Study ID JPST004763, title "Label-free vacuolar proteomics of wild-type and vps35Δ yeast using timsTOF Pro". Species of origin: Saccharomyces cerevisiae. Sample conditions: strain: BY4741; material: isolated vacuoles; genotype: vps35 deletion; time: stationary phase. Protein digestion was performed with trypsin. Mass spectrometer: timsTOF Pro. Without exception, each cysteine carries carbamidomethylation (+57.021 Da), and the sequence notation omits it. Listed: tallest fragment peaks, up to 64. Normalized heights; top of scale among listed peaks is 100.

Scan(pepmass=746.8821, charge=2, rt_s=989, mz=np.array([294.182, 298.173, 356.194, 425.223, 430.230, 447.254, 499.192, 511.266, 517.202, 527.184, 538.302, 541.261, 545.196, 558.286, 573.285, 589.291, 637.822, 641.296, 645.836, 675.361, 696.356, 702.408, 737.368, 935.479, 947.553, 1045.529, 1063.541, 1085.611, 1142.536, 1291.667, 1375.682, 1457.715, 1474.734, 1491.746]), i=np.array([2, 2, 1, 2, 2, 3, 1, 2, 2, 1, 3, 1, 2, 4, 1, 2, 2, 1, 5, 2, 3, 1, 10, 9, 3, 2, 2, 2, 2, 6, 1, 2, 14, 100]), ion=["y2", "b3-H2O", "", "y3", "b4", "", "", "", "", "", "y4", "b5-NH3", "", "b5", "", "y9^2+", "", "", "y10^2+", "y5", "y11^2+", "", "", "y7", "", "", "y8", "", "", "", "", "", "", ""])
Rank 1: TTLNQPYHLMFK
Certainty: near certain
Modifications: none
Elemental formula: C69H105N17O18S
Calculated mass: 1491.7544 Da
Precursor mass error: -3.2 ppm
Intensity explained: 19%
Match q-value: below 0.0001
Source protein: Phosphatidylinositol 3-kinase VPS34 (VPS34, P22543)
Location: 613-624
Order taken from the database: P6-Y7, F11-K12